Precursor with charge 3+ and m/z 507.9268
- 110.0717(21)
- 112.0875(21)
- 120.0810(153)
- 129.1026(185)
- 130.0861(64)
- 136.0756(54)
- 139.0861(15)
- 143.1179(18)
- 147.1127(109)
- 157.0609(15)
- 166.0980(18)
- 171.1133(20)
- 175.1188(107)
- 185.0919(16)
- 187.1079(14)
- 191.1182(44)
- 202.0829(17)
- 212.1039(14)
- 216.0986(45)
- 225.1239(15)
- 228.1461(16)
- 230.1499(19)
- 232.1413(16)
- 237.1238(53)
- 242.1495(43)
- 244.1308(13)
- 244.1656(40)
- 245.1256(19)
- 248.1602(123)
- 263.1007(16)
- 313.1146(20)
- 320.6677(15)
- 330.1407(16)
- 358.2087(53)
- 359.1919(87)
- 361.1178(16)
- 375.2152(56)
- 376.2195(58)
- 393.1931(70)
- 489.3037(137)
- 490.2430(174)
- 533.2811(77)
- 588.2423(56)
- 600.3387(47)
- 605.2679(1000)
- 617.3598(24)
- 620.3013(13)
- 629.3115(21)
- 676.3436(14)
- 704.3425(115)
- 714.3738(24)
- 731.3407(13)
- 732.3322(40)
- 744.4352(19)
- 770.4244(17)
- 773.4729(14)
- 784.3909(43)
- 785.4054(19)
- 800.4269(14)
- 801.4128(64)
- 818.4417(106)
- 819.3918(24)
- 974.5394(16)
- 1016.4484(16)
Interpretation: RAFDDVNSQLQTK (confidence 99%)
Modified residues: none | Calculated monoisotopic mass: 1520.7583 Da | Precursor error: +0.2 ppm | Backbone bonds with an ion: 10 of 12 | Observed mass: 1520.759 Da | Order not fixed by the main ion series: R1-A2, N7-S8
Labelled peaks: [(147.1127, "y1"), (248.1602, "y2"), (376.2195, "y3"), (489.3037, "y4"), (617.3598, "y5"), (818.4417, "y7"), (228.1461, "b2"), (375.2152, "b3"), (490.2430, "b4"), (605.2679, "b5"), (704.3425, "b6"), (129.1026, "y1-H2O"), (130.0861, "y1-NH3"), (230.1499, "y2-H2O"), (358.2087, "y3-H2O"), (359.1919, "y3-NH3"), (600.3387, "y5-NH3"), (800.4269, "y7-H2O"), (801.4128, "y7-NH3"), (588.2423, "b5-NH3"), (1016.4484, "b9-NH3"), (676.3436, "a6"), (202.0829, "NS internal"), (216.0986, "SQ internal"), (242.1495, "QL internal"), (263.1007, "FD internal"), (330.1407, "NSQ internal"), (112.0875, "immonium R-NH3"), (120.0810, "immonium F")]

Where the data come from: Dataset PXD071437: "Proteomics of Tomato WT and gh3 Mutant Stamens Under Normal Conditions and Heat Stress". The material is from Solanum lycopersicum. Experimental condition: strain: Micro-Tom; material: stamens from 10 mm floral buds. The digestion used trypsin. What were the spectra measured on? Q Exactive.